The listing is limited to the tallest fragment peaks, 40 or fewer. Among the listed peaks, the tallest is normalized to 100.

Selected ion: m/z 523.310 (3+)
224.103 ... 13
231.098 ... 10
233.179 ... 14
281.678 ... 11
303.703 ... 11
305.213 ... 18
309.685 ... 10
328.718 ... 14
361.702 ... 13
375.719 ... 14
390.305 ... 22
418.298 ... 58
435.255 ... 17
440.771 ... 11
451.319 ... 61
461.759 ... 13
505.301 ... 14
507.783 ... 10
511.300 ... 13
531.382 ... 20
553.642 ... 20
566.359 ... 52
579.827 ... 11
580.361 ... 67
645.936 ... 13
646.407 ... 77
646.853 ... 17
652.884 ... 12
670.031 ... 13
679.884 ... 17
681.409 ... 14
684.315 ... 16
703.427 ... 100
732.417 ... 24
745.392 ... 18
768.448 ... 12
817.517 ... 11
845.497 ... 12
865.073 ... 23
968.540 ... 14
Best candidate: (+304.21)-LLDGPSTEK(+304.21)
How sure: 99%
Molecular formula: C57[13C]14H120N12[15N]4O22
Monoisotopic mass: 1566.9114 Da
Order not fixed by the main ion series: none
Peak annotations: 703.427: b4, 646.407: b3, 580.361: y2, 451.319: y1, 418.298: b1, 390.305: a1, 531.382: b2, 305.213: cleaved tag, 681.409: y3, 375.719: y4-18(2+), 461.759: y6(2+), 768.448: y4, 281.678: y2-18(2+), 231.098: int(TE)

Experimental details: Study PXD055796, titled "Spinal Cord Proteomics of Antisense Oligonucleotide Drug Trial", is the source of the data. This one is from Homo sapiens. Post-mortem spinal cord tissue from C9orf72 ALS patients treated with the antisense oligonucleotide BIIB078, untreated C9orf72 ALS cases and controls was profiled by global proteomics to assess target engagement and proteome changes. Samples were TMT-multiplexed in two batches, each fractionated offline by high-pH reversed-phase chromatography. The sample: run type: fraction series; material: spinal cord tissue; extract: high-pH reversed-phase peptide fraction; fraction: 87. The proteins had been digested by trypsin. Spectra from Orbitrap Astral, fragmentation method HCD.